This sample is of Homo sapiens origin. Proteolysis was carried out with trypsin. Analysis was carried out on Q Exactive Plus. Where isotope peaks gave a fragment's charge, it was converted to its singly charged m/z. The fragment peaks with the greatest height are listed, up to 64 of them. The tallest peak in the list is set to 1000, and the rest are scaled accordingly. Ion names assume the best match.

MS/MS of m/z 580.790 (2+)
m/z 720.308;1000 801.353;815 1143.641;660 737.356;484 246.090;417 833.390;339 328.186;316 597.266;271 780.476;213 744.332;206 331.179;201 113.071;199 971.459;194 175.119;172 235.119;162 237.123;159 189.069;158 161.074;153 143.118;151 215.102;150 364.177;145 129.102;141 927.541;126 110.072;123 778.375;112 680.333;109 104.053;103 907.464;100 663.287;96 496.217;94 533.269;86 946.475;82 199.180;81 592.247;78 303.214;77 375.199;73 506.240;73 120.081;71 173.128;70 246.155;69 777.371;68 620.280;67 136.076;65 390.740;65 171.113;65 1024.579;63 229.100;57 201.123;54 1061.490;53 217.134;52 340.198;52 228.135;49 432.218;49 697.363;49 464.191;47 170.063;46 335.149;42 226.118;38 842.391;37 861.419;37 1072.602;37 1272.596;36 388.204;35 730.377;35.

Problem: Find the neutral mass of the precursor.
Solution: 1159.565 Da, calculated as (m/z − 1.00728) × 2.

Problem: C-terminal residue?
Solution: That is arginine (R).

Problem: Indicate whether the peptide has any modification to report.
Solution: Reportable modification: yes; carbamidomethylation on C9.

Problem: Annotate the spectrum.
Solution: 175.119 = y1, 335.149 = y2, 464.191 = y3, 592.247 = y4, 663.287 = y5, 720.308 = y6, 833.390 = y7, 946.475 = y8, 215.102 = b2, 328.186 = b3

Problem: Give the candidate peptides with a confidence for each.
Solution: VDLLGAQEC[Carbamidomethyl]R, secure, 99%

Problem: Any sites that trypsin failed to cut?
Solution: No missed cleavages.